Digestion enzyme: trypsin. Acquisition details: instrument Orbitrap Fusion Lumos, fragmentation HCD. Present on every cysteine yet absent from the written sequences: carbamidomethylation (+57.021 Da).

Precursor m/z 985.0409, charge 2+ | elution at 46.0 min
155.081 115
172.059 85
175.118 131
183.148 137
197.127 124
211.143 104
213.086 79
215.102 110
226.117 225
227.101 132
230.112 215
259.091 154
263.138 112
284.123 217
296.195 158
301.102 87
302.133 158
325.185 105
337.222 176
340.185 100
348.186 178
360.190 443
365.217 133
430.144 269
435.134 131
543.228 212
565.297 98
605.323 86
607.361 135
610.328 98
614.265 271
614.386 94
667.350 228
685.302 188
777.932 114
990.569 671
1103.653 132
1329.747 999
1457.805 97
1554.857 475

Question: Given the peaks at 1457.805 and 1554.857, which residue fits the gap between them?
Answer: gap=97.052; residue=proline (P); residue mass=97.053

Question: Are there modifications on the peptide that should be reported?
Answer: No modifications to list.

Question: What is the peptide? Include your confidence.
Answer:
1. VDSLPGAPELPLLGPPSGPR (99%)

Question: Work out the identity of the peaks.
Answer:
mz,ion
155.08,internal PG
175.12,y1
183.15,internal LP-CO
211.14,internal LP
215.10,b2
226.12,internal PGA
227.10,internal PE
284.12,b3-H2O
302.13,b3
340.19,internal PEL
365.22,internal LGPP
565.30,internal PGAPEL
610.33,y6
667.35,y7
777.93,y16²⁺
990.57,y10
1103.65,y11
1329.75,y13
1457.81,y15
1554.86,y16

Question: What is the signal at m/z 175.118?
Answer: The signal at m/z 175.118 is annotated y1: the last residue (R), charge 1+.

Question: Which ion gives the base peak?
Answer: m/z 1329.747 is y13: the last 13 residues (PELPLLGPPSGPR), charge 1+.

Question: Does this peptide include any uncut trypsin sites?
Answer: Missed sites: 0.

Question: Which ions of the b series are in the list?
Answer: b2 and b3.